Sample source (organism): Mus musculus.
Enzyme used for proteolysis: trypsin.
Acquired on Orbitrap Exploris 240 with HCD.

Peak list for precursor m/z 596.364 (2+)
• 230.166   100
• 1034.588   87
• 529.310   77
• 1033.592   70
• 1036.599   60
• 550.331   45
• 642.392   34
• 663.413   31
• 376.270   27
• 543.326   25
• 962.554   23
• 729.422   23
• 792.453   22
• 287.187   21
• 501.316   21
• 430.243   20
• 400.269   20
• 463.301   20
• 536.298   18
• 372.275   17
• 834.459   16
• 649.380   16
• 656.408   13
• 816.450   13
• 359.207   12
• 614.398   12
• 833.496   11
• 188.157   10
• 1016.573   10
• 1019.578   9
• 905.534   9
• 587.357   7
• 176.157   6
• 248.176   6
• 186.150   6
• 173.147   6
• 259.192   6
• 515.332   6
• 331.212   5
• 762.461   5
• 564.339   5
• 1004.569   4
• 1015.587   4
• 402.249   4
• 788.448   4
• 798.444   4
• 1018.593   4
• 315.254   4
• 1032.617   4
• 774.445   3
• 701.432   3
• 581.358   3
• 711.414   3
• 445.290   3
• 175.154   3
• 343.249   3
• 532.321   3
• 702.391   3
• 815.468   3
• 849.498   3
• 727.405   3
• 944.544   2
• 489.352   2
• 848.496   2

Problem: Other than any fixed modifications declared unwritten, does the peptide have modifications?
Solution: Yes. Present: a TMT 6/10/11-plex tag on the N-terminus and a TMT 6/10/11-plex tag on K7.

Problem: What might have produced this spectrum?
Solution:
* [TMT6plex]-GLEISSK[TMT6plex] (0.99)

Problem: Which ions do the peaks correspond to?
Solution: 230.17 -> cleaved tag; 259.19 -> a1; 287.19 -> b1; 372.28 -> a2; 376.27 -> y1; 400.27 -> b2; 445.29 -> y2-H2O; 463.30 -> y2; 501.32 -> a3; 529.31 -> b3; 532.32 -> y3-H2O; 550.33 -> y3; 587.36 -> prec-H2O^2; 614.40 -> a4; 642.39 -> b4; 663.41 -> y4; 701.43 -> a5; 711.41 -> b5-H2O; 729.42 -> b5; 774.45 -> y5-H2O; 792.45 -> y5; 798.44 -> b6-H2O; 816.45 -> b6; 905.53 -> y6

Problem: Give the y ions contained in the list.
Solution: y1, y2, y3, y4, y5 and y6.

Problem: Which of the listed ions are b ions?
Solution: b1, b2, b3, b4, b5 and b6.

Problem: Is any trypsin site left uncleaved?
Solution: Zero missed sites.

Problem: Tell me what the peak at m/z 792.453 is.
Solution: What appears at m/z 792.453 is y5, namely the last 5 residues (EISSK), charge 1+.